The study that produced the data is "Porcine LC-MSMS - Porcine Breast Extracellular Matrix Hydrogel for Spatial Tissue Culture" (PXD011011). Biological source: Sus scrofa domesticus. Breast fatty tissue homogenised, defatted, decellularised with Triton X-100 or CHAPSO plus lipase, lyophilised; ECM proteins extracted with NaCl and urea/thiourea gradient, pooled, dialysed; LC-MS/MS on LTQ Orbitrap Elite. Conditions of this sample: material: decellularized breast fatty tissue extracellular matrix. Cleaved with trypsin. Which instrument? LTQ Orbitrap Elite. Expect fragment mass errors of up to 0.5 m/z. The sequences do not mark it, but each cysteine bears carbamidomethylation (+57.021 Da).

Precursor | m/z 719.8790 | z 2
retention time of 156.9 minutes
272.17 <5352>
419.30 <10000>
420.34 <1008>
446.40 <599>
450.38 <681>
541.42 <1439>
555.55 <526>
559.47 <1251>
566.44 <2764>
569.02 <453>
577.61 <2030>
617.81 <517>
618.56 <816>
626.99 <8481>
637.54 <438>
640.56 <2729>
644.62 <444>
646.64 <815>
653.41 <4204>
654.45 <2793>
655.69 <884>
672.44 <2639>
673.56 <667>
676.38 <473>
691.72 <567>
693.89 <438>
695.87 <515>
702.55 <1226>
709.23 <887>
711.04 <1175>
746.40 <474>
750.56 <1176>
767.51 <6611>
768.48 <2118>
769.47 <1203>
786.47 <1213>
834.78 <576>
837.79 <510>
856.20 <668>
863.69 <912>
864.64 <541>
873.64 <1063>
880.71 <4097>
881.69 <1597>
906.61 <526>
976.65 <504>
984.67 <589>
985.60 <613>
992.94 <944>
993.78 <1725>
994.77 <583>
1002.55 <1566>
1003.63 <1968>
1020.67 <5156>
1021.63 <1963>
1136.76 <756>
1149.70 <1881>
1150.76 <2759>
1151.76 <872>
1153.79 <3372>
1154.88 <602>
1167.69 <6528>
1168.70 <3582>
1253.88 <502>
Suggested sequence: SVVCLLNSFFPR 99%
Modified residues: only the fixed ones
Formula: C66H103N17O17S
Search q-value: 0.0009
Residues the ladder does not order: S1-V2, P11-R12
Fragment annotation: y2+ (272.17); y3+ (419.30); y3+ iso1 (420.34); b4+ (446.40); b5-H2O+ (541.42); b5+ (559.47); y4+ (566.44); y9++ (577.61); y10++ (626.99); a6+ (644.62); y5+ (653.41); b6+ (672.44); b6+ iso1 (673.56); precursor-H2O++ (711.04); y6-NH3+ (750.56); y6+ (767.51); b7+ (786.47); b8+ (873.64); y7+ (880.71); y7+ iso1 (881.69); y8-NH3+ (976.65); y8+ (993.78); y8+ iso1 (994.77); b9-H2O+ (1002.55); b9-NH3+ (1003.63); b9+ (1020.67); b9+ iso1 (1021.63); y9-NH3+ (1136.76); b10-H2O+ (1149.70); b10-NH3+ (1150.76); b10-NH3+ iso1 (1151.76); y9+ (1153.79); y9+ iso1 (1154.88); b10+ (1167.69); b10+ iso1 (1168.70)